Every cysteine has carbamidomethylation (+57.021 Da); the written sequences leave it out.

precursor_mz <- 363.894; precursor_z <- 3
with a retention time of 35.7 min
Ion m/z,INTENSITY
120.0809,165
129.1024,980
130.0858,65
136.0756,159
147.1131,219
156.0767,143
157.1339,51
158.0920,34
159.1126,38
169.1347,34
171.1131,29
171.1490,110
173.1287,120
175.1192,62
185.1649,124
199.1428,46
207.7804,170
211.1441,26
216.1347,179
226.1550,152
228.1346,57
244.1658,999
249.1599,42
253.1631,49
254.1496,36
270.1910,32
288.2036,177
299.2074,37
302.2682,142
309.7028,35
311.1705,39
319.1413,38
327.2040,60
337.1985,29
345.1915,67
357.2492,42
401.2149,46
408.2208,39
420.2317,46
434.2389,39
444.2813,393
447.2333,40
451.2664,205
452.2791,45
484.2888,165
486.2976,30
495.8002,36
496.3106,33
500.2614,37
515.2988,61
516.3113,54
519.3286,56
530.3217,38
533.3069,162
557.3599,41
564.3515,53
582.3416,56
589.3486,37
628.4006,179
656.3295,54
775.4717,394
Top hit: VSKFAISLPK 99%
Matched intensity: 56%
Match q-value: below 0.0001
Taxon: Homo sapiens
Stretches of unproven order: none
Peak labels: [(120.0809, "imm. F"), (129.1024, "y1-H2O"), (130.0858, "y1-NH3"), (147.1131, "y1"), (159.1126, "a2"), (226.1550, "y2-H2O"), (244.1658, "y2"), (357.2492, "y3"), (434.2389, "SKFA internal"), (444.2813, "y4"), (452.2791, "y8^2"), (495.8002, "y9^2"), (515.2988, "b5-H2O"), (533.3069, "b5"), (557.3599, "y5"), (628.4006, "y6"), (775.4717, "y7")]

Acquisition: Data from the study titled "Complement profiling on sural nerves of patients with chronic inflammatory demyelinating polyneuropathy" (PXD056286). The sample was taken from Homo sapiens. Conditions of this sample: material: sural nerve. Digested with trypsin. Fragment spectra were generated by HCD and measured on Q Exactive HF.